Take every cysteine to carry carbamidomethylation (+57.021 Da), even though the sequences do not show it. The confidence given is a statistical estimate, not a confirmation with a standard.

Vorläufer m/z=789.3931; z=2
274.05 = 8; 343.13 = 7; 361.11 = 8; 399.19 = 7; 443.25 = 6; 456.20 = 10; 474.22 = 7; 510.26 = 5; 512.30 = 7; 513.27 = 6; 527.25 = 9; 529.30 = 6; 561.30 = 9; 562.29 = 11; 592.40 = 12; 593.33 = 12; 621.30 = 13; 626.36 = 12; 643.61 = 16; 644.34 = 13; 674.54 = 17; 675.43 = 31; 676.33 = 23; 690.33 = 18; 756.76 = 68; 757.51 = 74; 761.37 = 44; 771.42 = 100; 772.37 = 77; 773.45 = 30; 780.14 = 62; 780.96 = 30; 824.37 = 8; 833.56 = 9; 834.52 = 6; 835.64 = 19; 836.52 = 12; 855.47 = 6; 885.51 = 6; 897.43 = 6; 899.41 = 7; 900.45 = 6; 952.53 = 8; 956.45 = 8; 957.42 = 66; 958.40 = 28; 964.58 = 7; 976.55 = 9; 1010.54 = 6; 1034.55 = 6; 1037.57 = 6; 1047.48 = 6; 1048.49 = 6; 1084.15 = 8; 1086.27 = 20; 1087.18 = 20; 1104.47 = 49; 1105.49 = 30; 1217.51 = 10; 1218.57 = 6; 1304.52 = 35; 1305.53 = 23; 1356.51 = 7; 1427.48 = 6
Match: LCSLFYTNEEVAK(+4), probability 99%
Modified residues: a SILAC label on K13
Chemical formula: C70H104[2H]4N16O23S
Theoretical neutral mass: 1576.7745 Da
Mass error: -1.8 ppm
Matched intensity: 34%
Protein match: Matrin-3 (MATR3, P43243)
Location: 805-817
Organism: Homo sapiens
Precursor neutral mass: 1576.772 Da
Peak identities: 957.42 y8, 780.14 precursor-H2O++, 1104.47 y9, 1304.52 y11, 1105.49 y9 M+1, 958.40 y8 M+1, 1305.53 y11 M+1, 621.30 b5, 593.33 a5, 562.29 y5-NH3, 456.20 b4-H2O, 1217.51 y10, 561.30 y5-H2O, 274.05 b2, 361.11 b3, 474.22 b4, 1356.51 b11, 343.13 b3-H2O, 1218.57 y10 M+1, 885.51 b7, 1427.48 b12

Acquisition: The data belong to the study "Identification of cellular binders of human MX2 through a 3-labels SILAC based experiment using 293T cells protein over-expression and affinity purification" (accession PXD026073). The biological source of the sample is Homo sapiens. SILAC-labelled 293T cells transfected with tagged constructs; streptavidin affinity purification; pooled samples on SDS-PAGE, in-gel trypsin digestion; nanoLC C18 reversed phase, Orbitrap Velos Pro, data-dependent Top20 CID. The sample: strain: 293T; material: cell lysate; extract: streptavidin affinity purification. The digestion used trypsin. Note that the instrument was LTQ Orbitrap Velos. Fragment masses are of low resolution, good to about 0.5 m/z.